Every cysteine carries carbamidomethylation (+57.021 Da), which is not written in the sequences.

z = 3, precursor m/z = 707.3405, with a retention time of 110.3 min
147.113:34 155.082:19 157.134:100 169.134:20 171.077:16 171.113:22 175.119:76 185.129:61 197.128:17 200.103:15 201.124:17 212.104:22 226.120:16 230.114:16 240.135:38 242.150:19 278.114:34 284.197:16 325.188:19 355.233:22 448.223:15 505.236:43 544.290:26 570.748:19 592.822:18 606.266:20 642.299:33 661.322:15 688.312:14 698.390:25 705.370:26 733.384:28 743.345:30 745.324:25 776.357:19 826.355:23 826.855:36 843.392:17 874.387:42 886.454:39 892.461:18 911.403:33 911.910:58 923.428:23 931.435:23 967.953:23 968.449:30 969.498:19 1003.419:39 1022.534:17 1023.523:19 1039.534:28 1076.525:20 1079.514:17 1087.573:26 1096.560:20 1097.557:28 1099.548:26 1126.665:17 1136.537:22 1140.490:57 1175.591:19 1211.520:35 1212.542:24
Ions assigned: y1+ +R = 175.119 | y4+ +ASD = 448.223 | y5+ +G = 505.236 | y6+ +H = 642.299 | y7+ +T = 743.345 | y8+ +M = 874.387 | y9+ +E = 1003.419 | y10+ +H = 1140.490 | y10++ = 570.748 | y11+ +A = 1211.520 | y11++ = 606.266 | y14++ +YNY = 826.355 | y16++ +GL = 911.403 | y17++ +I = 967.953 | b2+ +AI = 185.129 | b4+ +IG = 355.233 | b10-NH3+ = 1099.548 | a2+ = 157.134 | IIG internal = 284.197 | y14++ isotope = 826.855 | y16++ isotope = 911.910 | y17++ isotope = 968.449
Peptide: AIIGLYNYAHEMTHGASDR isolated at M+1 (0.85)
Calculated mass: 2117.9953 Da; Explained intensity: 48%; Source protein: Nck-associated protein 1 (NCKAP1, Q9Y2A7); Location: 155-173; Residues whose order the peaks leave open: A1-I2, Y6-Y8, A16-D18

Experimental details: The biological material was derived from Homo sapiens. Recorded for this sample: material: colon mucosa biopsy; clinical group: rheumatoid arthritis, gastrointestinal healthy; method: label-free LC-MS/MS, Q Exactive Plus, positive DDA. Protease used: trypsin. The technique used to fragment the peptides was HCD.